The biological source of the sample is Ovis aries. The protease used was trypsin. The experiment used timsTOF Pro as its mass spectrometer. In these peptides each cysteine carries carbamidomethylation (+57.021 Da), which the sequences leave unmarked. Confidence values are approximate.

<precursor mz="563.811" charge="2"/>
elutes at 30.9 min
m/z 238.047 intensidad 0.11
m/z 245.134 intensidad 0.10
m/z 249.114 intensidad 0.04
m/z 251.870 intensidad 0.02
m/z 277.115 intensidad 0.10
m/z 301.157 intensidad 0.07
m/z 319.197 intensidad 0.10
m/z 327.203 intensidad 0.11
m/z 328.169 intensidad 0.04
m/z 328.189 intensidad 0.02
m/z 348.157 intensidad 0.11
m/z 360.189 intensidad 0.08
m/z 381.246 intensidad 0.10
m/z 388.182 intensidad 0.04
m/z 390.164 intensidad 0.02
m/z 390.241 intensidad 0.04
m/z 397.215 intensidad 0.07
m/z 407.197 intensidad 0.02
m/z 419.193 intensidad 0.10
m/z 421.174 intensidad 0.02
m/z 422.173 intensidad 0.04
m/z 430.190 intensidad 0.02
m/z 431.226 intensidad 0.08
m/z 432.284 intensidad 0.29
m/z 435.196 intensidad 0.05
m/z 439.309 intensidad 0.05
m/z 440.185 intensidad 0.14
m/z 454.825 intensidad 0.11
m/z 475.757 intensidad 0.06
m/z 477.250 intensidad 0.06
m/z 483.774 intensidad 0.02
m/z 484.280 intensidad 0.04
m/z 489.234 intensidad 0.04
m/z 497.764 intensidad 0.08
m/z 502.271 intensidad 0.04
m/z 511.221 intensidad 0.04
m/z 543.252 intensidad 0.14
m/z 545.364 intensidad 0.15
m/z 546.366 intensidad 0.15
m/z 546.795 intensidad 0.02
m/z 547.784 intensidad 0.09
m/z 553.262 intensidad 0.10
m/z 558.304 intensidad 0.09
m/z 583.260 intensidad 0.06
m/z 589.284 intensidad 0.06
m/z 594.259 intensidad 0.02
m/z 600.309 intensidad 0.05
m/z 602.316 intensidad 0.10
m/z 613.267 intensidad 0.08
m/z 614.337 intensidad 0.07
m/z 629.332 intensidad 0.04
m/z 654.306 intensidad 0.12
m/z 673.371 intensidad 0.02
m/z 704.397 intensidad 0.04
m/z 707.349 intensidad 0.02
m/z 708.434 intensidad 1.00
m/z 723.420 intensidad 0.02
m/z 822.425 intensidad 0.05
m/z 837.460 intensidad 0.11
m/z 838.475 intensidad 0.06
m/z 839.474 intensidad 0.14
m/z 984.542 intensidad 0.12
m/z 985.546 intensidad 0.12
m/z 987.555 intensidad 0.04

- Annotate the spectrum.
  319.197 -> y3; 432.284 -> y4; 545.364 -> y5; 708.434 -> y6; 837.460 -> y7; 984.542 -> y8; 419.193 -> b4; 483.774 -> y8-H2O(2+); 348.157 -> internal AFE; 390.241 -> internal YII; 422.173 -> internal FEY-H2O; 440.185 -> internal FEY; 511.221 -> internal AFEY; 553.262 -> internal FEYI; 985.546 -> y8+i

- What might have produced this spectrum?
  AAFEYIITAK, 0.99